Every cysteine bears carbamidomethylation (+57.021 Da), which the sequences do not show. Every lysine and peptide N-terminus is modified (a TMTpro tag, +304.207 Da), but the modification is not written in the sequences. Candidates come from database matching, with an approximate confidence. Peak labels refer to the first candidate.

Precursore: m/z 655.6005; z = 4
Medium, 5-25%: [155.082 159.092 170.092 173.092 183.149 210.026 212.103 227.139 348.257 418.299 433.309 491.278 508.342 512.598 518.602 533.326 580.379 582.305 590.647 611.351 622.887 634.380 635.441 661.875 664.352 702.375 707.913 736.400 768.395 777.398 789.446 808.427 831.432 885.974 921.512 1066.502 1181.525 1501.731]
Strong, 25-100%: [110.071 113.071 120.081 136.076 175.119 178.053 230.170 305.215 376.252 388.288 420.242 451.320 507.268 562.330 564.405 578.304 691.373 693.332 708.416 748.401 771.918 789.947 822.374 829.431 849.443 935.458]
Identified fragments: y1+ 451.32, y2+ 564.41, y3+ 635.44, y8++ 661.88, y10++ 771.92, y11++ 829.43, y12++ 885.97, b1+ 376.25, b2+ 562.33, b3+ 691.37, b4+ 748.40, b5+ 849.44, y1-H2O+ 433.31, b5-H2O+ 831.43, a1+ 348.26, imm(Y) 136.08, imm(W) 159.09, whole tag 305.22
Suggested sequence: AWEGTLDGYCERELAIK
Estimated probability: 99%
Alternative assignments: -
Calculated monoisotopic mass: 2618.3660 Da
Precursor mass error: +2.6 ppm
Bonds covered: 11 of 16
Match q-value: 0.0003
Observed mass: 2618.373 Da
Order taken from the database: G8-Y9, C10-L14

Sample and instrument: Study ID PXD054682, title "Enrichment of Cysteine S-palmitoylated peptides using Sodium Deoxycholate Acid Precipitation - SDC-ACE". The study's record names Acyrthosiphon pisum and Mus musculus. Proteins were proteolysed with trypsin. The peptide ions were fragmented by HCD.